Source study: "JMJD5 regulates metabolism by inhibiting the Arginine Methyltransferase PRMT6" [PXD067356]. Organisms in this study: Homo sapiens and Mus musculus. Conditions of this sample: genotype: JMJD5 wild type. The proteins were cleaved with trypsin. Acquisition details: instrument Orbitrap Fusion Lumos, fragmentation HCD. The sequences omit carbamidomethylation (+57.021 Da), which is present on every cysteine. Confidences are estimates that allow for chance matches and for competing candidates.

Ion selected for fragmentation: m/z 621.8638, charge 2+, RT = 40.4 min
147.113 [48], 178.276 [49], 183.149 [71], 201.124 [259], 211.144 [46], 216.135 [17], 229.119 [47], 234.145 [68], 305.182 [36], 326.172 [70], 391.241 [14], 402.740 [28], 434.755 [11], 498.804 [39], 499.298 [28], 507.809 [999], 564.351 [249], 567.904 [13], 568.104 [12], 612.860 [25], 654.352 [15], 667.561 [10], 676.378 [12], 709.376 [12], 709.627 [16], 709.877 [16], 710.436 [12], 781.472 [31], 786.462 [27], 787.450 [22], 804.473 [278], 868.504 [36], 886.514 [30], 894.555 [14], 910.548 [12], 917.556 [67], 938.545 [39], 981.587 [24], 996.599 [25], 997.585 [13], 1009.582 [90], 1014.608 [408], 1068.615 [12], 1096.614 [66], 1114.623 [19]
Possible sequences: {"DLPLPRFVASK": 0.99}
Bonds covered: 7 of 10
Fragment ions:
y9^2 507.81
y9 1014.61
y7 804.47
a2 201.12
y10^2 564.35
b9 1009.58
internal LP-CO 183.15
b3 326.17
y2 234.15
y8 917.56
b10 1096.61
y1 147.11
b2 229.12
internal LP 211.14
y9-H2O^2 498.80
b8 938.55
y3 305.18
y7^2 402.74
y9-NH3^2 499.30
y7-H2O 786.46
y9-H2O 996.60
precursor-H2O^2 612.86
a9 981.59
y7-NH3 787.45
y2-H2O 216.14
y9-NH3 997.59
internal PLPRFV 710.44
a10 1068.62
a8 910.55